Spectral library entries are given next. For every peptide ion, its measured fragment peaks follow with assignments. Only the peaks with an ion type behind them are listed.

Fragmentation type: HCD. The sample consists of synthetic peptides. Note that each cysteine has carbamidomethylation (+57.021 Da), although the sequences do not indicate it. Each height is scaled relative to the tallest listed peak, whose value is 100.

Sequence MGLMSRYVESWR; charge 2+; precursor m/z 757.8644
104.0529 (30.8) imm(M)
112.0859 (15.2) imm(R-NH3)
136.0746 (15.5) imm(Y)
158.0925 (22.6) y1-NH3
159.0912 (53.1) imm(W)
175.1188 (100.0) y1
189.0690 (58.5) b2
246.1245 (27.1) int(SW-CO)
274.1186 (25.7) int(SW)
302.1526 (62.3) b3
344.1684 (20.5) y2-NH3
361.1961 (16.5) y2
448.2278 (53.2) y3
676.3328 (41.2) b6
748.8564 (28.9) precursor-H2O²⁺
749.3591 (30.8) precursor-NH3²⁺
938.4592 (15.1) b8
1039.5046 (29.7) a9
1065.5092 (70.1) y8-NH3
1067.5016 (46.2) b9
1126.5441 (20.1) a10
1154.5328 (35.7) b10
1196.5455 (39.8) y9-NH3
1366.6549 (20.6) y11-NH3
ID confidence: 99%

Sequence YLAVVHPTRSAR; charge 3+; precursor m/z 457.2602
110.0713 (3.8) imm(H)
136.0756 (23.1) imm(Y)
175.1188 (4.7) y1
249.1593 (22.7) a2
277.1538 (9.0) b2
412.7270 (5.1) y7²⁺
462.2624 (14.5) y8²⁺
511.7965 (15.1) y9²⁺
538.8037 (4.1) y10-NH3²⁺
547.3141 (100.0) y10²⁺
603.8574 (17.7) y11²⁺
687.3852 (3.3) y6
ID confidence: 99%

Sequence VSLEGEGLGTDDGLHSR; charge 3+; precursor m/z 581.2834
159.0766 (7.9) int(GT)
159.1129 (24.1) a2
173.1284 (31.2) int(SL-CO)
175.1189 (9.1) y1
187.0713 (19.7) int(EG)
187.1077 (24.4) b2
201.1235 (19.3) int(SL)
215.1390 (20.0) int(LE-CO)
243.1338 (16.8) int(LE)
244.0926 (20.7) int(GEG)
262.1508 (23.7) y2
282.1809 (24.3) b3-H2O
300.1551 (9.1) int(LEG)
329.1818 (12.0) int(GLGT)
399.2097 (26.4) y3
470.2172 (13.8) y9-H2O²⁺
479.2230 (32.3) y9²⁺
535.7658 (10.2) y10²⁺
555.2679 (9.0) y11-H2O²⁺
564.2747 (21.3) y11²⁺
569.3151 (38.3) y5
648.3044 (11.4) y13-H2O²⁺
657.3073 (23.0) y13²⁺
684.3424 (28.0) y6
712.8251 (16.3) y14-H2O²⁺
721.8289 (11.3) y14²⁺
799.3684 (28.0) y7
900.4174 (21.3) y8
939.4294 (11.5) y9-H2O
940.4158 (6.7) y9-NH3
957.4390 (100.0) y9
1070.5234 (10.7) y10
1127.5431 (24.2) y11
1313.6144 (7.6) y13
ID confidence: 99%